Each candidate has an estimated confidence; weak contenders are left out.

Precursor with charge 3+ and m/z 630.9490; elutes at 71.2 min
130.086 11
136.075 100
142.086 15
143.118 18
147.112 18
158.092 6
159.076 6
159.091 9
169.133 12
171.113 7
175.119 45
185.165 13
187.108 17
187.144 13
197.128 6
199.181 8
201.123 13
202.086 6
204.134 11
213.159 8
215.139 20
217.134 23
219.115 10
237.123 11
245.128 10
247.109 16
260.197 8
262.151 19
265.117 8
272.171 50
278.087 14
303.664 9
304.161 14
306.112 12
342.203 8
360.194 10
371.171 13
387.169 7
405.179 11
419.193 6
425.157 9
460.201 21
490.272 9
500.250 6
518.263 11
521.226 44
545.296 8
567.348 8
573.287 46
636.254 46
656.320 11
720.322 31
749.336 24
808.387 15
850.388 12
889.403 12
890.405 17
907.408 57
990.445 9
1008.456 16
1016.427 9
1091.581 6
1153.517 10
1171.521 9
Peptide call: K[+58.0055]GTDIM[+15.9949]YTGTLDC[+57.0215]WR (moderate)
Observed mass: 1889.825 Da
Peak labels: 175.119 -> y1 | 521.226 -> y3 | 636.254 -> y4 | 749.336 -> y5 | 850.388 -> y6 | 907.408 -> y7 | 1008.456 -> y8 | 1171.521 -> y9 | 460.201 -> b4 | 573.287 -> b5 | 720.322 -> b6 | 158.092 -> y1-NH3 | 889.403 -> y7-H2O | 990.445 -> y8-H2O | 1153.517 -> y9-H2O | 656.320 -> b6-CH4SO | 545.296 -> a5 | 159.076 -> int(GT) | 187.144 -> int(TL-CO) | 197.128 -> int(TL-H2O) | 215.139 -> int(TL) | 237.123 -> int(YT-CO) | 247.109 -> int(YT-H2O) | 265.117 -> int(YT) | 136.075 -> imm(Y) | 159.091 -> imm(W)

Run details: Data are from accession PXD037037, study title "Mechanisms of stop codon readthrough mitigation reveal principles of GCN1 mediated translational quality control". Species listed for the study: Caenorhabditis elegans and Homo sapiens. Enzyme used for proteolysis: trypsin. Setup: Q Exactive HF, HCD.